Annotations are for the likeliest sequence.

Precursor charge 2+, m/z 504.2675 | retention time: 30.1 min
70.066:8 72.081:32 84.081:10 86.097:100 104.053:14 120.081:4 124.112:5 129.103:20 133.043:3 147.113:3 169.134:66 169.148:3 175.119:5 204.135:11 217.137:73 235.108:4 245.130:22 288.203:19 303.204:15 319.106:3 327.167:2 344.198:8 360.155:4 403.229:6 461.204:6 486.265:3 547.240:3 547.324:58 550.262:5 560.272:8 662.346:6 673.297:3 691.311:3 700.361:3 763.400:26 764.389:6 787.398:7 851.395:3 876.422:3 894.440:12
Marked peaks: 147.113 [y1 +K], 204.135 [y2 +G], 303.204 [y3 +V], 547.324 [y5 +PF], 662.346 [y6 +D], 763.400 [y7 +T], 894.440 [y8 +M], 245.130 [b2 +IM], 461.204 [b4 +TD], 129.103 [y1-H2O], 876.422 [y8-H2O], 217.137 [a2], 344.198 [int. PFV], 360.155 [int. DPF], 70.066 [P immonium], 72.081 [V immonium], 84.081 [K-NH3 immonium], 86.097 [L/I immonium], 104.053 [M immonium], 120.081 [F immonium]
Best match: IMTDPFVGK
Confidence: confident
Modified residues: none | Matched intensity: 73% | Bonds covered: 7 of 8 | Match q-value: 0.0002 | Protein: Elongation factor G (fusA, B0MHE9) | Taxon: Anaerostipes caccae

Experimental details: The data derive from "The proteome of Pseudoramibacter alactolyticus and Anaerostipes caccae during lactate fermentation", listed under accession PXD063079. Species in the dataset: Anaerostipes caccae and Pseudoramibacter alactolyticus. The sample: material: cells; time: mid-exponential phase. Proteolysis: trypsin. MS/MS on Q Exactive, fragmentation by HCD.